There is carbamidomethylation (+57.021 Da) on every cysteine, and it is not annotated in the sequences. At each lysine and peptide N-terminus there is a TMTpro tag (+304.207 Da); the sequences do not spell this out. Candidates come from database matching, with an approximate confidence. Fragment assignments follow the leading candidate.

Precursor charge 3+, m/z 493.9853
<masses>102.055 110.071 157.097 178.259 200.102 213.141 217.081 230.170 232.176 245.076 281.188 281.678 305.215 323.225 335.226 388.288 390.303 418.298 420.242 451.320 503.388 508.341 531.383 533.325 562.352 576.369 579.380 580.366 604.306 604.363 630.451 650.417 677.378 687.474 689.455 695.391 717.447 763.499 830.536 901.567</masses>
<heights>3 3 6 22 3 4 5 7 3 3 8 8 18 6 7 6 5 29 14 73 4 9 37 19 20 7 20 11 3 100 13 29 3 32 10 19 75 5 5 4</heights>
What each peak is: y1 at 451.320, y2 at 579.380, y3 at 650.417, y4 at 763.499, b1 at 420.242, b2 at 533.325, b3 at 604.363, b4 at 717.447, b5 at 830.536, b6 at 901.567, y2-NH3 at 562.352, y2-NH3++ at 281.678, a3 at 576.369, a4 at 689.455, int. AQ at 200.102, cleaved tag at 305.215
Match: DLAIIAQK (0.99)
Molecular formula: C55[13C]14H120N12[15N]4O18; Error: +1.6 ppm; Intensity explained: 62%; Protein match: Arsenite methyltransferase (As3mt, Q91WU5); Location: 216-223; Species: Mus musculus; Neutral mass: 1478.934 Da

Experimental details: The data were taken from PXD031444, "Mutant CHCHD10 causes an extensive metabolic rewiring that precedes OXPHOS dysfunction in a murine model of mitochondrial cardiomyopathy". The sample was prepared from Mus musculus. The sample: material: heart. The proteins were cleaved with trypsin. Precursors were fragmented using HCD; instrument: Orbitrap Fusion Lumos.